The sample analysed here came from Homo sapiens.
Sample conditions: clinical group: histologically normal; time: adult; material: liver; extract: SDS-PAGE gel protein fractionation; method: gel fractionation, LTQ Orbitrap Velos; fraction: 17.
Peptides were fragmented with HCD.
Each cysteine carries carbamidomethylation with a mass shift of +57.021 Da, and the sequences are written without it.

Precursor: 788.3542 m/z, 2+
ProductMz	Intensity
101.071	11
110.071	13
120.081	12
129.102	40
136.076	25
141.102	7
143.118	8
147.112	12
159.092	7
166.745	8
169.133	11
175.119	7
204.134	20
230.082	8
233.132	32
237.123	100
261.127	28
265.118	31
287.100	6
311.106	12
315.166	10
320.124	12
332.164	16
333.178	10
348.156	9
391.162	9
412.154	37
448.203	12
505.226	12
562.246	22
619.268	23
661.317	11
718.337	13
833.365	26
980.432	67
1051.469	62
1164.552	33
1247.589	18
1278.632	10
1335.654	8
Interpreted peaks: y4 505.23 | y5 +N 619.27 | y6 +V 718.34 | y7 +D 833.37 | y8 +F 980.43 | y9 +A 1051.47 | y10 +L 1164.55 | b2 +TY 265.12 | b3 +M(+15.99) 412.15 | y11-CH4SO 1247.59 | b3-CH4SO 348.16 | a2 237.12 | M(+15.99)L-CO internal 233.13 | M(+15.99)L internal 261.13 | YM(+15.99) internal 311.11 | M(+15.99)LA internal 332.16 | imm. F 120.08 | imm. Y 136.08
Likeliest peptide: TYM(+15.99)LAFDVNDEKN
Chance of being right: 99%
Formula: C68H102N16O25S
Theoretical neutral mass: 1574.6923 Da
Error: +1.0 ppm
Matched intensity: 68%
Backbone bonds with an ion: 8 of 12
Protein match: Alpha-1-acid glycoprotein 1 (ORM1, P02763)
Organism: Homo sapiens
Measured neutral mass: 1574.694 Da
Stretches of unproven order: T1-Y2, D10-N13